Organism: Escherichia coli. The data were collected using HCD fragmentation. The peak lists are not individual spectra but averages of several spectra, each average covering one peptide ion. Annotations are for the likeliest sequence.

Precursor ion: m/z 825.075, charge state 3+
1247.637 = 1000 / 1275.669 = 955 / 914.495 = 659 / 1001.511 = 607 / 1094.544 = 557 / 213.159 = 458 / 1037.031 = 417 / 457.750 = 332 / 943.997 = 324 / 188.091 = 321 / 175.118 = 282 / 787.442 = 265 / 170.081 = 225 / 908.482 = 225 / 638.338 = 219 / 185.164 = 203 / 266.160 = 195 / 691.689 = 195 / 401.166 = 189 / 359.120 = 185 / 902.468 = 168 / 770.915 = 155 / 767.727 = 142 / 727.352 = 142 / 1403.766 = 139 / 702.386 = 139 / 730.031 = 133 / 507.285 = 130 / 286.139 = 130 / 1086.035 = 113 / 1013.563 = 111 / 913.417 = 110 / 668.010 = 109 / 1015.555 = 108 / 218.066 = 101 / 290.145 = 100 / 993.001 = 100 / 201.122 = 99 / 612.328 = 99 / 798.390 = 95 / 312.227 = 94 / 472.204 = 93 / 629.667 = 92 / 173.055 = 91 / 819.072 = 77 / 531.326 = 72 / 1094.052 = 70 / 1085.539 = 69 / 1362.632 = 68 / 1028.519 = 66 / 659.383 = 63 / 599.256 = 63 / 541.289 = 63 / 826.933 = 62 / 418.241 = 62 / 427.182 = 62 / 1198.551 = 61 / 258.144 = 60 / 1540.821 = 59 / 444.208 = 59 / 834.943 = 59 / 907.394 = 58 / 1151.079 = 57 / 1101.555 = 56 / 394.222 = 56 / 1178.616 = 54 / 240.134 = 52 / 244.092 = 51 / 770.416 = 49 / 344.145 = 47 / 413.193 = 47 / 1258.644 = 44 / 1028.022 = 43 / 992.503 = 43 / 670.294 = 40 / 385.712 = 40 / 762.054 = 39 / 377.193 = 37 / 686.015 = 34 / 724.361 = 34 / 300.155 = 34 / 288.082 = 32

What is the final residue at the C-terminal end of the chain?
R, that is, arginine.

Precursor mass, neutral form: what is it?
From (m/z − 1.00728) × 3 we get 2472.203 Da.

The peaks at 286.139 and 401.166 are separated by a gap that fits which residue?
A difference of 115.027 is observed; it matches aspartate (D), residue mass 115.027.

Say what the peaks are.
y_1 +R (175.118), y_2 +D (290.145), y_3 +K (418.241), y_4 +L (531.326), y_5 +Q (659.383), y_6 +Q (787.442), y_6²⁺ (394.222), y_7 +D (902.468), y_8 +L (1015.555), y_9 +Y (1178.616), y_10 +P (1275.669), y_10²⁺ (638.338), y_11 +K (1403.766), y_11²⁺ (702.386), y_12 +H (1540.821), y_12²⁺ (770.915), y_13²⁺ +Q (834.943), y_14²⁺ +F (908.482), y_15²⁺ +A (943.997), y_16²⁺ +N(+0.98) (1001.511), y_17²⁺ +A (1037.031), y_18²⁺ +D (1094.544), y_18³⁺ (730.031), y_19²⁺ +I (1151.079), y_19³⁺ (767.727), b_2 +GD (173.055), b_3 +I (286.139), b_4 +D (401.166), b_5 +A (472.204), b_11 (1198.551), y_6-NH3 (770.416), y_6-NH3²⁺ (385.712), y_10-NH3 (1258.644), y_16-H2O²⁺ (992.503), y_16-NH3²⁺ (993.001), y_17-H2O²⁺ (1028.022), y_18-H2O²⁺ (1085.539), y_18-NH3²⁺ (1086.035), a_3 (258.144), a_5 (444.208), p-H2O³⁺ (819.072), int DQ (244.092), int HK (266.160), int IDA (300.155), int DID (344.145), int FQH (413.193), int FQHK (541.289), y_17-H2O²⁺ iso1 (1028.519)

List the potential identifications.
GDIDAN(+0.98)AFQHKPYLDQQLKDR (confidence 0.99)